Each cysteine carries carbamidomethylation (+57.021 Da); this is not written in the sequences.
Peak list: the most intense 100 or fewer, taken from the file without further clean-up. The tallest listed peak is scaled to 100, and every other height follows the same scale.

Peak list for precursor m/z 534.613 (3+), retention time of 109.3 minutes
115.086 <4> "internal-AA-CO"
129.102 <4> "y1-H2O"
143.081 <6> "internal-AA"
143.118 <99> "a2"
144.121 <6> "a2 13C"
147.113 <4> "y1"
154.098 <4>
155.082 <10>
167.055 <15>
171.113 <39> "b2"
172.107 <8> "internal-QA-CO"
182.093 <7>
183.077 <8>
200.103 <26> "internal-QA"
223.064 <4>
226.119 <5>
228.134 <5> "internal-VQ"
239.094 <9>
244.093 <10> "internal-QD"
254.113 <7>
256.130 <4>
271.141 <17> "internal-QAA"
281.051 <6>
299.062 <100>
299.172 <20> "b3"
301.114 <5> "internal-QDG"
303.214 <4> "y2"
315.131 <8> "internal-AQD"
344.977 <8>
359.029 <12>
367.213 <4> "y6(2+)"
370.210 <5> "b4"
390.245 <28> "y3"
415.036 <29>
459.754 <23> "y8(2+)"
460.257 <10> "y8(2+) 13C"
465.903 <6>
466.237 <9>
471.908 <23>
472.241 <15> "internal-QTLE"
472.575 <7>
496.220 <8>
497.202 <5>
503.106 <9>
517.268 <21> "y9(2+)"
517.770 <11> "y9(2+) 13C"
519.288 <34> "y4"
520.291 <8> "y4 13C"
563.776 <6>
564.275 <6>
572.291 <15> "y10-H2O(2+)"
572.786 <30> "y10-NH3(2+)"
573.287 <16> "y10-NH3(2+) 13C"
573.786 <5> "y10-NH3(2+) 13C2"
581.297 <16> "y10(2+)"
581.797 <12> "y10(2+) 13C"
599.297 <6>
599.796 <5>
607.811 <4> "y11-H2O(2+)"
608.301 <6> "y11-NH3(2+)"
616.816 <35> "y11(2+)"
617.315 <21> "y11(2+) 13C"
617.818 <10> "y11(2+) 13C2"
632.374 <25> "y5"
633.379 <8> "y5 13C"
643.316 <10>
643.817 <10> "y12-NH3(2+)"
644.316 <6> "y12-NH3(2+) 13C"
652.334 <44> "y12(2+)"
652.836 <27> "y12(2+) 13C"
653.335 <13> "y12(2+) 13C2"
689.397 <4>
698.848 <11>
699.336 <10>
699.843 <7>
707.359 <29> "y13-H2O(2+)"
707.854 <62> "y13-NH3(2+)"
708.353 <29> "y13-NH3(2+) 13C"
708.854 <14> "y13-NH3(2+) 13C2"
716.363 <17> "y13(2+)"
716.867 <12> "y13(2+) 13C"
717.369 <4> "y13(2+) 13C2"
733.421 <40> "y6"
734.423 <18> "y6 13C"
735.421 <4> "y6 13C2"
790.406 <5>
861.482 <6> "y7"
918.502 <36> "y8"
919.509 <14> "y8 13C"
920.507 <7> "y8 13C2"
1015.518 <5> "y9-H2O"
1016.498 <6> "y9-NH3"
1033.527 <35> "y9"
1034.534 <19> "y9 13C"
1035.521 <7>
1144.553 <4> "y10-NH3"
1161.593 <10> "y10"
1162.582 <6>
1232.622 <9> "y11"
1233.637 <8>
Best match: AVQAAQDGQTLESRK - confident
Modifications: none | Formula: C65H112N22O25 | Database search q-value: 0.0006 | From protein: Flagellin (F7218_01790, A0A7K1NYV2) | Taxon: Helicobacter pylori | Residues the ladder does not order: A1-V2

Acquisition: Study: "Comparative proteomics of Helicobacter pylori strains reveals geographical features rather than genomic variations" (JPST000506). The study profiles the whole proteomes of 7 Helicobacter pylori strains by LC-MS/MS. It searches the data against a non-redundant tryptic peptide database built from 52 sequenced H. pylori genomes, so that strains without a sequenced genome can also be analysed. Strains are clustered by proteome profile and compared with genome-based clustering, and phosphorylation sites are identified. Sample details: organism: Helicobacter pylori. Protease for the digest: trypsin.